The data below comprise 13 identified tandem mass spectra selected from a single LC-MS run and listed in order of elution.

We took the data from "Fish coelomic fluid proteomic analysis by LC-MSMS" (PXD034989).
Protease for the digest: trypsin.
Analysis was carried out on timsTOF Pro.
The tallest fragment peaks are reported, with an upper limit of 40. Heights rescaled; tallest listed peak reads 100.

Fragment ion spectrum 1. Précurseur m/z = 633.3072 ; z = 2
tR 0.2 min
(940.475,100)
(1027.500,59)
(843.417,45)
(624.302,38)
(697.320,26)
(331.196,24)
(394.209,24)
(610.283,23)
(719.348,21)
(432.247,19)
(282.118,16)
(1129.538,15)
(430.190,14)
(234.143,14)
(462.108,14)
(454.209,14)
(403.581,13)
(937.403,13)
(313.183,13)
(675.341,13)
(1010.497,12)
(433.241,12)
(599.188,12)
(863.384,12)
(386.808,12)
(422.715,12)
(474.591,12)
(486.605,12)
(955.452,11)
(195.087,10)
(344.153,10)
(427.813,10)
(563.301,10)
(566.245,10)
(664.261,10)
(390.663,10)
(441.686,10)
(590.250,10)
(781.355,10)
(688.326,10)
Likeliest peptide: HTSPPAQDTPSK
Probability: 0.99
Peak annotations:
* 234.14 = y2
* 313.18 = y3-H2O
* 331.20 = y3
* 394.21 = int PPAQ
* 432.25 = y4
* 610.28 = int PPAQDT
* 624.30 = prec-H2O^2+
* 675.34 = y6
* 719.35 = b7
* 843.42 = y8
* 940.48 = y9
* 1010.50 = y10-NH3
* 1027.50 = y10

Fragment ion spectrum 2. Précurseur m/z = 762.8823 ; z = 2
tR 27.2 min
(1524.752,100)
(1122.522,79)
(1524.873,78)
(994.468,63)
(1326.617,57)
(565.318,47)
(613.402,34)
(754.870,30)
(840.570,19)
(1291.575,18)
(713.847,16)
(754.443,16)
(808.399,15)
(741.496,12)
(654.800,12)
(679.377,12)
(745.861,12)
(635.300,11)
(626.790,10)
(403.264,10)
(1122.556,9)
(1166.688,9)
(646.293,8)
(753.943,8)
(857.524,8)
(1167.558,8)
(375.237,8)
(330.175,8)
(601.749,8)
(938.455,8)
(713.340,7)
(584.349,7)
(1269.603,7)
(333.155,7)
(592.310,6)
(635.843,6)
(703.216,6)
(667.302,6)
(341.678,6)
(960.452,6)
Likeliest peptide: VVGFGAGEENPHGVR
Probability: 0.99
Peak annotations:
* 333.16 = int GFGA
* 565.32 = y5
* 626.79 = y12-NH3^2+
* 635.30 = y12^2+
* 654.80 = y13-H2O^2+
* 667.30 = b14-NH3^2+
* 679.38 = y6
* 713.34 = y14^2+
* 808.40 = y7
* 960.45 = b10
* 994.47 = y9
* 1122.52 = y11
* 1269.60 = y12
* 1326.62 = y13
* 1524.75 = prec

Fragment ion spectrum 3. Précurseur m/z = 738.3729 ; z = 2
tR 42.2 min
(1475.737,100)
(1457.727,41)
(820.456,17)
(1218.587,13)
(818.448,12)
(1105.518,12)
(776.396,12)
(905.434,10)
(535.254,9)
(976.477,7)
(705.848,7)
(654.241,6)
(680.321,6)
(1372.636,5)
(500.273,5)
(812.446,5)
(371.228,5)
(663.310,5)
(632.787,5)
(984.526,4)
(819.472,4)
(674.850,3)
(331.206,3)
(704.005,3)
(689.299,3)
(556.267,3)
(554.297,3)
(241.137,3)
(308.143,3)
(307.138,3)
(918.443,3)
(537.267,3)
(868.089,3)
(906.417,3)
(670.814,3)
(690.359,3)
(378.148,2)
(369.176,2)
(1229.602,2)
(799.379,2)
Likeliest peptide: EKIEAELQDIC[+57.0215]K
Probability: 0.99
Peak annotations:
* 307.14 = y2
* 371.23 = b3
* 500.27 = b4
* 535.25 = y4
* 663.31 = y5
* 776.40 = y6
* 905.43 = y7
* 976.48 = y8
* 1105.52 = y9
* 1218.59 = y10
* 1475.74 = prec

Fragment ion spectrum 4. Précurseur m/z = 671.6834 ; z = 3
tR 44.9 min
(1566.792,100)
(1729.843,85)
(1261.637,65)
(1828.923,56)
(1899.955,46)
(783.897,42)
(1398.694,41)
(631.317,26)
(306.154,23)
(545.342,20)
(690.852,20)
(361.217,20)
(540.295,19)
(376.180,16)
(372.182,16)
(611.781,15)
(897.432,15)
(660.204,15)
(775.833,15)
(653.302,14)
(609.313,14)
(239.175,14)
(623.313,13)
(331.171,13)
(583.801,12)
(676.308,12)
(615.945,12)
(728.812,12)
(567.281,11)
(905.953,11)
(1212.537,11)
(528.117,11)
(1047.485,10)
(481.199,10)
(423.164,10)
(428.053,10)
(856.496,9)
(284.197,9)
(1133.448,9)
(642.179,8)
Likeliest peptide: LAVYPAHPQSSESTLASVR
Probability: 0.90
Peak annotations:
* 284.20 = b3
* 306.15 = int PAH
* 361.22 = y3
* 545.34 = y5
* 567.28 = b11-H2O^2+
* 631.32 = y12^2+
* 690.85 = y13-H2O^2+
* 783.90 = y15^2+
* 905.95 = y17-H2O^2+
* 1261.64 = y12
* 1398.69 = y13
* 1566.79 = y15
* 1729.84 = y16
* 1828.92 = y17
* 1899.96 = y18

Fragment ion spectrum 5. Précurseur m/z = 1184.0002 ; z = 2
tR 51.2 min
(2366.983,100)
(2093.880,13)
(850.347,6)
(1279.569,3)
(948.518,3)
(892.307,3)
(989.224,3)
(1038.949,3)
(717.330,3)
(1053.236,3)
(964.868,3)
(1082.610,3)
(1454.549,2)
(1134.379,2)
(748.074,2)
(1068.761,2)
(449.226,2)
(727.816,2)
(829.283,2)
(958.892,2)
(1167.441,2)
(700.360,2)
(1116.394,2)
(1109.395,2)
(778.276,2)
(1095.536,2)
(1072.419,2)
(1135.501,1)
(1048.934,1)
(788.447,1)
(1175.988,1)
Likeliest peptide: C[+57.0215]LPC[+57.0215]SC[+57.0215]NPVGSLATQC[+57.0215]DNTGR
Probability: 0.90
Peak annotations:
* 778.28 = b6
* 850.35 = y7
* 892.31 = b7
* 1135.50 = y10
* 1279.57 = y12
* 2093.88 = y19
* 2366.98 = prec

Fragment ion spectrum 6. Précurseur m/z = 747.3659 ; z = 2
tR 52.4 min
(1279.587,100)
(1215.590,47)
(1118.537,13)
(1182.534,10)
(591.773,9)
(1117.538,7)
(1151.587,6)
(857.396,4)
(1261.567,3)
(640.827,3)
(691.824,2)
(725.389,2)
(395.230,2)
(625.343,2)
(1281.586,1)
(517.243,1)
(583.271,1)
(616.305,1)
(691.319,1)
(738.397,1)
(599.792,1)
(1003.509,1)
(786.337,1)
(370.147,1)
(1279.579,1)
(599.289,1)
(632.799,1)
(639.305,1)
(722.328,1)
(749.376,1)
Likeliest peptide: ITPPSLEDM[+15.9949]LM[+15.9949]SK
Probability: 0.90
Peak annotations:
* 370.15 = y6-NH3^2+
* 395.23 = int PPSL
* 583.27 = y10-NH3^2+
* 591.77 = y10^2+
* 738.40 = b7
* 1118.54 = y10-CH4SO
* 1182.53 = y10
* 1215.59 = y11-CH4SO
* 1261.57 = y11-H2O
* 1279.59 = y11

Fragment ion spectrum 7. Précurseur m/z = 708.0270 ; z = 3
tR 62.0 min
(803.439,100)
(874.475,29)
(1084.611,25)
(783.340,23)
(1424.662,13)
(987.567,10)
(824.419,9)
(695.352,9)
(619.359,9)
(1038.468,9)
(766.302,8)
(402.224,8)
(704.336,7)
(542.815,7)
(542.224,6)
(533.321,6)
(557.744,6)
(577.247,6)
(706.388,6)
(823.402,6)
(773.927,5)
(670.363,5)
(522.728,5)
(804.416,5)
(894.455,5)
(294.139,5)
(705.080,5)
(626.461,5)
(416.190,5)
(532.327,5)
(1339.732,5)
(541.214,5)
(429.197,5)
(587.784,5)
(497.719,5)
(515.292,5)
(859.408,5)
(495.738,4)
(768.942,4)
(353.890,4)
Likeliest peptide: TNGGNNPQPGTPLAPSSPFLR
Probability: 0.90
Peak annotations:
* 402.22 = y7^2+
* 515.29 = y4-NH3
* 532.33 = y4
* 542.82 = y10^2+
* 619.36 = y5
* 670.36 = y13^2+
* 706.39 = y6
* 766.30 = b8-NH3
* 773.93 = y15-H2O^2+
* 783.34 = b8
* 803.44 = y7
* 874.48 = y8
* 987.57 = y9
* 1038.47 = b11
* 1084.61 = y10
* 1339.73 = y13

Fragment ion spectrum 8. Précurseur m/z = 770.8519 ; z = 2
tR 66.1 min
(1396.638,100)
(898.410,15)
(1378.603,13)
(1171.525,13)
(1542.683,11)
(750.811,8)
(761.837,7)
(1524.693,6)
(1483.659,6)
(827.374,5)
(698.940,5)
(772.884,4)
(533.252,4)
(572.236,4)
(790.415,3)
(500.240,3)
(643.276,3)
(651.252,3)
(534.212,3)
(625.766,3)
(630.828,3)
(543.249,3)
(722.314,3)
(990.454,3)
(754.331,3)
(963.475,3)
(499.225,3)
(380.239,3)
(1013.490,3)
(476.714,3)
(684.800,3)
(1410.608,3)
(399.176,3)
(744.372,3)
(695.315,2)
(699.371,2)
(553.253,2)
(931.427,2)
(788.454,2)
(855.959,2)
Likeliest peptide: GSPQC[+57.0215]IAC[+57.0215]EFIMK
Probability: 0.90
Peak annotations:
* 643.28 = b6
* 761.84 = prec-H2O^2+
* 827.37 = y6
* 898.41 = y7
* 1171.53 = y9
* 1378.60 = y11-H2O
* 1396.64 = y11
* 1483.66 = y12

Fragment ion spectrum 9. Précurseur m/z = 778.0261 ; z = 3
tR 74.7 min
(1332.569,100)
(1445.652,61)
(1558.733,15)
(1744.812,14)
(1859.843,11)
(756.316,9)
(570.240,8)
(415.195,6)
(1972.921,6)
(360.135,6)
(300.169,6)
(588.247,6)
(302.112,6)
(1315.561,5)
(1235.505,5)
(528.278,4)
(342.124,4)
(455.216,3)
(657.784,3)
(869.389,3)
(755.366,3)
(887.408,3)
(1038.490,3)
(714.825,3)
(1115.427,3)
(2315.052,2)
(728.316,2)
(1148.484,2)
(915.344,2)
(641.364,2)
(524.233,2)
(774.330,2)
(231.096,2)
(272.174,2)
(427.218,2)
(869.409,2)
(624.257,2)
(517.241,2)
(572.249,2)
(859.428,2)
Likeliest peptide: EETLDWILPSDYDHAEAEAK
Probability: 0.99
Peak annotations:
* 231.10 = a2
* 272.17 = int WI-CO
* 300.17 = int WI
* 302.11 = int DW
* 342.12 = b3-H2O
* 360.14 = b3
* 415.20 = int LDW
* 455.22 = b4-H2O
* 528.28 = int LDWI
* 570.24 = b5-H2O
* 588.25 = b5
* 657.78 = y12-H2O^2+
* 755.37 = y7
* 756.32 = b6-H2O
* 774.33 = b6
* 869.41 = b7-H2O
* 887.41 = b7
* 1148.48 = y10
* 1235.51 = y11
* 1332.57 = y12
* 1445.65 = y13
* 1558.73 = y14
* 1744.81 = y15
* 1859.84 = y16
* 1972.92 = y17

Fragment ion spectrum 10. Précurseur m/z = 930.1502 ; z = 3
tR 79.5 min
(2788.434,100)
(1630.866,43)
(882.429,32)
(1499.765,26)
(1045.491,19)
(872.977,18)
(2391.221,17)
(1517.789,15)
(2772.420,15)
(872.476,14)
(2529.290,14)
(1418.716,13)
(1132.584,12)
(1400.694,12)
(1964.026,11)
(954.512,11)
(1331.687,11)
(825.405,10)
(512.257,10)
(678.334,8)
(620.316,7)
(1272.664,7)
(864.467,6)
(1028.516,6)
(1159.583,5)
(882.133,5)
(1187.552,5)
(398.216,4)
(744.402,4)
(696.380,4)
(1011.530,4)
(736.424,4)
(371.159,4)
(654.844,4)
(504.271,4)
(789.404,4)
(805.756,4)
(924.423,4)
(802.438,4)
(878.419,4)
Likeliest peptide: FIHNALAVEHQASVIIYGFSSQASAK
Probability: 0.99
Peak annotations:
* 398.22 = b3
* 504.27 = y5
* 512.26 = b4
* 678.33 = y7
* 696.38 = b6
* 825.41 = y8
* 872.48 = b16^2+
* 872.98 = b16^2+ M+1
* 882.43 = y9
* 1011.53 = y19^2+
* 1045.49 = y10
* 1132.58 = b10
* 1331.69 = b12
* 1400.69 = b13-H2O
* 1418.72 = b13
* 1499.77 = b14-H2O
* 1517.79 = b14
* 1630.87 = b15
* 1964.03 = b18
* 2391.22 = y23
* 2788.43 = prec

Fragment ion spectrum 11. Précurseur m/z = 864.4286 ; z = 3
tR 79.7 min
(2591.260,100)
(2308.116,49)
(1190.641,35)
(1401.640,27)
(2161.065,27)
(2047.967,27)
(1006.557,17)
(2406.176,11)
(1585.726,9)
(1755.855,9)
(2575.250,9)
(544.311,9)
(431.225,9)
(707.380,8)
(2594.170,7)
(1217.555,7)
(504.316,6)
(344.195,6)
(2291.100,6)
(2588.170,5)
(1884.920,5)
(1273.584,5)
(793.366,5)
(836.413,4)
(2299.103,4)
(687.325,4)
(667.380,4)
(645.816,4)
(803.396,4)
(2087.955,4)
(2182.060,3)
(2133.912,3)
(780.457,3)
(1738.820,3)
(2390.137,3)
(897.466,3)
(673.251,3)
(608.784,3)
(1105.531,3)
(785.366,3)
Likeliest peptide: SPVFLYEDHQGQPSPELYPIFK
Probability: 0.99
Peak annotations:
* 344.20 = int PVF
* 431.23 = b4
* 504.32 = y4
* 544.31 = b5
* 608.78 = b10^2+
* 667.38 = y5
* 707.38 = b6
* 780.46 = y6
* 793.37 = b14^2+
* 836.41 = b7
* 1006.56 = y8
* 1190.64 = y10
* 1273.58 = b11
* 1401.64 = b12
* 1585.73 = b14
* 1738.82 = y15-NH3
* 1755.86 = y15
* 1884.92 = y16
* 2047.97 = y17
* 2087.96 = b18
* 2161.07 = y18
* 2291.10 = y19-NH3
* 2308.12 = y19
* 2390.14 = y20-NH3
* 2591.26 = prec

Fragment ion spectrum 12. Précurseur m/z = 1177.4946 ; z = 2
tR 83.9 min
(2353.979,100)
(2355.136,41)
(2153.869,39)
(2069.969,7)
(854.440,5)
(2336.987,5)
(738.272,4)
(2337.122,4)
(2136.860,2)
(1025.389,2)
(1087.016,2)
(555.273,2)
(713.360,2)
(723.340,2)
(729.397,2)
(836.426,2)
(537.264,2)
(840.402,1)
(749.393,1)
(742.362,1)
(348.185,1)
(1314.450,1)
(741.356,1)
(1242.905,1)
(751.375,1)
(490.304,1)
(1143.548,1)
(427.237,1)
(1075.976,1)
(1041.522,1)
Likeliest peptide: SLPQEWLWC[+57.0215]ETWC[+57.0215]DDNSK
Probability: 0.90
Peak annotations:
* 348.19 = y3
* 537.26 = b5-H2O
* 555.27 = b5
* 713.36 = a6
* 723.34 = b6-H2O
* 738.27 = y6
* 741.36 = b6
* 836.43 = b7-H2O
* 840.40 = int PQEWLW
* 854.44 = b7
* 1025.39 = y8
* 1314.45 = y10
* 2136.86 = y16-NH3
* 2153.87 = y16
* 2353.98 = prec

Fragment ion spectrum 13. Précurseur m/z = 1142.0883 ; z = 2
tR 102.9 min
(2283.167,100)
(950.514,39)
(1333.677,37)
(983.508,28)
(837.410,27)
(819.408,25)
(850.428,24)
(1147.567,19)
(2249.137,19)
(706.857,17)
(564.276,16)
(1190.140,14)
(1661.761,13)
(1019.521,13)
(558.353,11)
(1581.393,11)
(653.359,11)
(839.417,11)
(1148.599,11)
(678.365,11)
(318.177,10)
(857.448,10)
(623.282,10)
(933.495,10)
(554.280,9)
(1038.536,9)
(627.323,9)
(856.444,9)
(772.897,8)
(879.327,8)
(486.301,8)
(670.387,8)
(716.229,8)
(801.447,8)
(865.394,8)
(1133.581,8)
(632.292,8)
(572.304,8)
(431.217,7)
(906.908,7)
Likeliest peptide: VFAMSSTLISVQENVLC[+57.0215]SAVK
Probability: 0.90
Peak annotations:
* 318.18 = b3
* 431.22 = b4-H2O
* 564.28 = y5
* 623.28 = b6
* 819.41 = b8-H2O
* 837.41 = b8
* 950.51 = b9
* 983.51 = y18^2+
* 1019.52 = y9
* 1133.58 = prec-NH3^2+
* 1147.57 = y10
* 1333.68 = y12
* 2283.17 = prec